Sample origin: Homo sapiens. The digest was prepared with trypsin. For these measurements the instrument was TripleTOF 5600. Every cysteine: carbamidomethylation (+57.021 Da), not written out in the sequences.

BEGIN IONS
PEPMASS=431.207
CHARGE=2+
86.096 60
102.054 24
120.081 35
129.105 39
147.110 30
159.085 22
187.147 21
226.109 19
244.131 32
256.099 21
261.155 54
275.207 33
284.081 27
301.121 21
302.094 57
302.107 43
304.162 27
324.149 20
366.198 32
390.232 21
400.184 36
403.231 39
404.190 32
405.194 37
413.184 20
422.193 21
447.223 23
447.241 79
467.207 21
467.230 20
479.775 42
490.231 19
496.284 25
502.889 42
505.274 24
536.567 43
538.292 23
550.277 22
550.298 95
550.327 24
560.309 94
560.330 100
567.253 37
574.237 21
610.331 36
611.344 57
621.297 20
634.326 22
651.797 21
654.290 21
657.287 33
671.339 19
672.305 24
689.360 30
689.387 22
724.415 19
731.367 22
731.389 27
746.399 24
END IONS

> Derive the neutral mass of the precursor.
860.399 Da, calculated as (m/z − 1.00728) × 2.

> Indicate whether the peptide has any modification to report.
None.

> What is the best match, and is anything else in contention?
DGELWNK, firm, 98%

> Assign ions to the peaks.
86.096 imm L/I; 102.054 imm E; 147.110 y1; 244.131 y2-NH3; 261.155 y2; 284.081 b3-H2O; 302.094 b3; 422.193 parent-H2O++; 447.241 y3; 560.309 y4; 671.339 y5-H2O; 689.360 y5

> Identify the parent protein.
Mitotic checkpoint serine/threonine-protein kinase BUB1 beta (BUB1B, O60566), residues 989 to 995.